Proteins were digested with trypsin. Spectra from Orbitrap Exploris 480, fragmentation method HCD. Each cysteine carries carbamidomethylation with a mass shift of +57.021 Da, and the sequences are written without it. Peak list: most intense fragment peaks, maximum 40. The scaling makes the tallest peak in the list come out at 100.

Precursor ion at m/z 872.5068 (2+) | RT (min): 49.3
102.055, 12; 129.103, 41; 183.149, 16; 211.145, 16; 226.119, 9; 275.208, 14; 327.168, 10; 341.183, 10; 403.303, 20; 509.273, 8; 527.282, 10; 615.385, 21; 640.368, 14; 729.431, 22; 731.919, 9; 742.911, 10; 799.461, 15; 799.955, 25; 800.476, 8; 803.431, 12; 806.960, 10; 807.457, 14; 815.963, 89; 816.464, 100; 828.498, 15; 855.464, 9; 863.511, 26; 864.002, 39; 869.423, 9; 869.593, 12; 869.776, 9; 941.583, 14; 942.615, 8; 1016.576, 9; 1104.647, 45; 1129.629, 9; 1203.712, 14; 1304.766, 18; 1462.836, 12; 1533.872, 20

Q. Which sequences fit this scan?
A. IPAGTTVYLVNPDKKK
Confidence in the match: near certain

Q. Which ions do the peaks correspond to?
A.
m/z 129.10: y1-H2O
m/z 183.15: a2
m/z 211.15: b2
m/z 226.12: internal PAG
m/z 275.21: y2
m/z 327.17: internal PAGT
m/z 341.18: internal PDK
m/z 403.30: y3
m/z 527.28: internal PAGTTV
m/z 615.39: y5
m/z 640.37: b7
m/z 729.43: y6
m/z 731.92: y13++
m/z 799.46: b15++
m/z 799.96: b15++ iso1
m/z 803.43: b8
m/z 806.96: y15-H2O++
m/z 807.46: y15-NH3++
m/z 815.96: y15++
m/z 816.46: y15++ iso1
m/z 828.50: y7
m/z 863.51: p-H2O++
m/z 864.00: p-NH3++
m/z 941.58: y8
m/z 1104.65: y9
m/z 1129.63: b11
m/z 1203.71: y10
m/z 1304.77: y11
m/z 1462.84: y13
m/z 1533.87: y14

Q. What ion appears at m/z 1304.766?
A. Ion: y11. m/z: 1304.766. Corresponds to the last 11 residues (TVYLVNPDKKK), charge 1+.

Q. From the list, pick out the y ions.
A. y2, y3, y5, y6, y7, y8, y9, y10, y11, y13, y14 and y15.

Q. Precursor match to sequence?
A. The error is +3.4 ppm, given a calculated m/z of 872.5038.